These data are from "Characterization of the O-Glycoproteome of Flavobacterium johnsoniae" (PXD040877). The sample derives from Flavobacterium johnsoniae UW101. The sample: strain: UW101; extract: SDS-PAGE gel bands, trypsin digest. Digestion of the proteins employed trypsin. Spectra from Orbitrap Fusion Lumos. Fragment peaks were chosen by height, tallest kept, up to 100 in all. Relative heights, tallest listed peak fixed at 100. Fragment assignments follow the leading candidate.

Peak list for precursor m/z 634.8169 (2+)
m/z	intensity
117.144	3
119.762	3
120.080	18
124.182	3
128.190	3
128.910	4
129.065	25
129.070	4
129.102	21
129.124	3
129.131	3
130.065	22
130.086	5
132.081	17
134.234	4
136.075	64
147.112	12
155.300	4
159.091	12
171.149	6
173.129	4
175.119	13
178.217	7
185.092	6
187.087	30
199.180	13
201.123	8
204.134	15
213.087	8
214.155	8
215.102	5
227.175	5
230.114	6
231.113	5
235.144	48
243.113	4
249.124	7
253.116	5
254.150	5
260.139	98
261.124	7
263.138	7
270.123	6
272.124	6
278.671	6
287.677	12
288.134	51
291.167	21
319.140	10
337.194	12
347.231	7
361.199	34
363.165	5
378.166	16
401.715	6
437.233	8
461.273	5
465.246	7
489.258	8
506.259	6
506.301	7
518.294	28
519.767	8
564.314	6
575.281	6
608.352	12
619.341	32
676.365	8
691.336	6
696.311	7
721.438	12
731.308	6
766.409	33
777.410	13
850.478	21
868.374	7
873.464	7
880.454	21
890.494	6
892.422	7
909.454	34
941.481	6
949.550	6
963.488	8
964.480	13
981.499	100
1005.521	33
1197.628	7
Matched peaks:
- y1 +K, 147.11
- y2 +G, 204.13
- y3 +S, 291.17
- y5 +VA, 461.27
- y6 +G, 518.29
- y7 +T, 619.34
- y8 +F, 766.41
- y9 +N, 880.45
- y10 +T, 981.50
- b2 +TW, 288.13
- y1-18, 129.10
- y1-17, 130.09
- y10-18, 963.49
- y10-17, 964.48
- b2-18, 270.12
- a2, 260.14
- int. TNF, 363.17
- imm(F), 120.08
- imm(W), 159.09
Proposed sequence: TWTNFTGVASGK
Confidence: 0.99
Molecular formula: C57H85N15O18
Calculated mass: 1267.6197 Da
Mass error: -0.4 ppm
Observed mass: 1267.619 Da
Peptide ends: one end was not made by the enzyme